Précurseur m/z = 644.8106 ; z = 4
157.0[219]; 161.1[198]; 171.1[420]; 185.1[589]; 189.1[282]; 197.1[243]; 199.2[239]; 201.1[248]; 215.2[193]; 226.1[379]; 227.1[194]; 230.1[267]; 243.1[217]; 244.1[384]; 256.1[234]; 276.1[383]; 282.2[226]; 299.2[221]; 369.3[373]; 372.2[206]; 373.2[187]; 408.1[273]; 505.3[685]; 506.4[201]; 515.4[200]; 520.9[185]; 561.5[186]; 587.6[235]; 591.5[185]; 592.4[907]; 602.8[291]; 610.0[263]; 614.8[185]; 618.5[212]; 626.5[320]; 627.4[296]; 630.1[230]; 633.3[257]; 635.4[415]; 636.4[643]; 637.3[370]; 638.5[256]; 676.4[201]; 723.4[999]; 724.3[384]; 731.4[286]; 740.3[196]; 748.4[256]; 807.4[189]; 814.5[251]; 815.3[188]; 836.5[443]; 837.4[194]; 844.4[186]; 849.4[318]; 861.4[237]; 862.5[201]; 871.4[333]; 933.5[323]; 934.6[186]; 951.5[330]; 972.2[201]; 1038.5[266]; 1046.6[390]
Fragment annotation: 161.1 = a2 or y2²⁺, 171.1 = b2-H2O, 185.1 = y1, 189.1 = b2, 299.2 = b3-H2O, 505.3 = y4, 506.4 = y4+i, 592.4 = y5, 635.4 = y17³⁺, 723.4 = y6, 724.3 = y6+i, 836.5 = y7, 837.4 = y7+i, 951.5 = y8, 1038.5 = y9
Best candidate: STQIENQHQGAQDTSDLMSPSK(+8)R(+10)
Assignment confidence: secure
PTMs: a heavy SILAC label on K22 and a heavy SILAC label on R23
Calculated mass: 2575.2052 Da
Error: +3.2 ppm
Intensity explained: 34%
Bonds covered: 9 of 22
Taxon: Homo sapiens
Neutral mass: 2575.213 Da

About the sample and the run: Organism(s): Homo sapiens. The mass spectrometer was Orbitrap Fusion. The fragment scans are low resolution (about ±0.5 m/z).